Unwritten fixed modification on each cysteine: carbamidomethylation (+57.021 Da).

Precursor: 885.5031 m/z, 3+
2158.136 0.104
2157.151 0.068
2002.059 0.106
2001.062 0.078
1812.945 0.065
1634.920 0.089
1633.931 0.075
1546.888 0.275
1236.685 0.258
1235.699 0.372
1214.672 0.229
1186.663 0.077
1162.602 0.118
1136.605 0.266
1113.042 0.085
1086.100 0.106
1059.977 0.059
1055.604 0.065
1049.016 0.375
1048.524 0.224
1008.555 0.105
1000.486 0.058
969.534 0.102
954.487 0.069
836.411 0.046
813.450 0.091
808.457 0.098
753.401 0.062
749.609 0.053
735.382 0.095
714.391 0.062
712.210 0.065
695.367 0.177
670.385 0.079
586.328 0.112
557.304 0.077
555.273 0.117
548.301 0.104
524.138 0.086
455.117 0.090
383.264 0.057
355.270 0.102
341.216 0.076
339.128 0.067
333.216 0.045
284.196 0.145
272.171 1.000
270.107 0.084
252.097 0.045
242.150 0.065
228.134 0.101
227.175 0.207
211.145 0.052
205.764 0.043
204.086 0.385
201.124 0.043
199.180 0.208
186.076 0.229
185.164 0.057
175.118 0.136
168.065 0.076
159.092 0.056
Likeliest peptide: LLGVTSLDVVRANTFVAEVLGLDPR (0.90)
PTMs: none | Molecular formula: C119H200N32O36 | Monoisotopic mass: 2653.4803 Da | Share of listed intensity explained: 31% | Neutral mass: 2653.487 Da | Order not fixed by the main ion series: S6-V16, A17-V19, G21-D23
Marked peaks: 272.171 = y2, 1136.605 = y21 2+, 199.180 = a2, 227.175 = b2, 284.196 = b3, 175.118 = y1, 1086.100 = y20 2+, 969.534 = y9, 355.270 = a4, 670.385 = y6, 557.304 = y5, 383.264 = b4

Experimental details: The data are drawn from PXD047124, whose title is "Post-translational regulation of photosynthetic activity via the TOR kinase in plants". The analysed material came from Nicotiana benthamiana. Experimental condition: material: leaf; treatment: vehicle (DMSO). The peptides come from proteins digested with trypsin. The fragmentation method was HCD, and the measurements were made on Q Exactive.